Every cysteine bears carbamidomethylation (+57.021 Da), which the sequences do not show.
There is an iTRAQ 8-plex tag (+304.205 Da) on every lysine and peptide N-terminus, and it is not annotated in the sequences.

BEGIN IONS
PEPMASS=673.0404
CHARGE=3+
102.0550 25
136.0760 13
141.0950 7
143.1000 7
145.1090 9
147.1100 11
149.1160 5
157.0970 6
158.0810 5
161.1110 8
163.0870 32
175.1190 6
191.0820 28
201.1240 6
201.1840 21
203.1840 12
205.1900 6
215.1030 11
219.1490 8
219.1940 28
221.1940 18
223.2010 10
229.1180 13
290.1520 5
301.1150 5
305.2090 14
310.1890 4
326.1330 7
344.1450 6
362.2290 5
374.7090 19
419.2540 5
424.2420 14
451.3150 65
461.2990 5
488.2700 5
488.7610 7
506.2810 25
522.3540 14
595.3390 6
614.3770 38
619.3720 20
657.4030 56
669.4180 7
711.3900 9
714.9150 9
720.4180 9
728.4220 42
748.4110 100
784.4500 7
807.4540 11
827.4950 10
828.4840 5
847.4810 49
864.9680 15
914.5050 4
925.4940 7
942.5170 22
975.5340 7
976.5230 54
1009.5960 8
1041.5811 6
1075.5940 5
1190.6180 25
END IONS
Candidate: GGSLEVQ(deam)VDVNYK (confidence 0.99)
Bond coverage: 12 of 12 | Protein: Rieske domain-containing protein (PTTT1_LOCUS2448, A0A8J9X0V7) | Observed mass: 2016.099 Da | Order not shown by the fragments: none
Interpreted peaks:
immonium E 102.06
immonium Y 136.08
internal SL 201.12
internal VD 215.10
internal EV 229.12
whole tag 305.21
internal Q(deam)VD 344.15
b1 362.23
b2 419.25
y1 451.32
b3-H2O 488.27
b3 506.28
y2 614.38
b4 619.37
y3-NH3 711.39
a5 720.42
y3 728.42
b5 748.41
y4 827.50
b6 847.48
y5-NH3 925.49
y5 942.52
b7 976.52
y6 1041.58
b8 1075.59
b9 1190.62

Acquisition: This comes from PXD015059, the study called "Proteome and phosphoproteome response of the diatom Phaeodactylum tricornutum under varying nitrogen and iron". The analysed material came from Phaeodactylum tricornutum. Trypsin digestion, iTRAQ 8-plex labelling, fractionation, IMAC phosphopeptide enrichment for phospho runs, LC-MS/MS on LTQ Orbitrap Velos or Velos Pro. Protease: trypsin. The instrument was LTQ Orbitrap Velos.